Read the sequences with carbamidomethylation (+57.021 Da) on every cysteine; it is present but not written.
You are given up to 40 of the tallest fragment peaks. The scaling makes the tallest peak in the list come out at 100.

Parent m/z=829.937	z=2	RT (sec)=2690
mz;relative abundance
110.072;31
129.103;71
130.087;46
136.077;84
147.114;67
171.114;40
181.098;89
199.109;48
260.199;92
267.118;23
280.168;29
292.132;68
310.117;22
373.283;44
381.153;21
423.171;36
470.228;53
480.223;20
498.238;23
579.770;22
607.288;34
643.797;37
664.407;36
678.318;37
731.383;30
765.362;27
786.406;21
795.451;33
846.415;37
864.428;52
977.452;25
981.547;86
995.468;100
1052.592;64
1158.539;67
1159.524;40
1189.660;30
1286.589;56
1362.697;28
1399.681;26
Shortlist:
* PTVGDHASVMYQILK (confidence 99%)
Intensity explained: 91%
Bond coverage: 11 of 14
Protein match: Cadherin-5 (CDH5, P33151)
Protein positions: 181-195
Protein's organism: Homo sapiens
Precursor neutral mass: 1657.859 Da
Residues the ladder does not order: P1-T2, V3-D5
Ion assignments: Imm-H 110.072; y1-H2O 129.103; y1-NH3 130.087; Imm-Y 136.077; y1 147.114; a2 171.114; b2-H2O 181.098; b2 199.109; y2 260.199; b3-H2O 280.168; int(YQ) 292.132; int(GDH) 310.117; y3 373.283; int(GDHA) 381.153; int(MYQ) 423.171; b5 470.228; b10(2+) 498.238; b11(2+) 579.770; b6 607.288; b12(2+) 643.797; y5 664.407; b7 678.318; b8 765.362; y6 795.451; b9-H2O 846.415; b9 864.428; b10-H2O 977.452; y8 981.547; b10 995.468; y9 1052.592; b11 1158.539; y10 1189.660; b12 1286.589; b13 1399.681

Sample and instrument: The origin of the sample is Homo sapiens. Precursors were fragmented using HCD.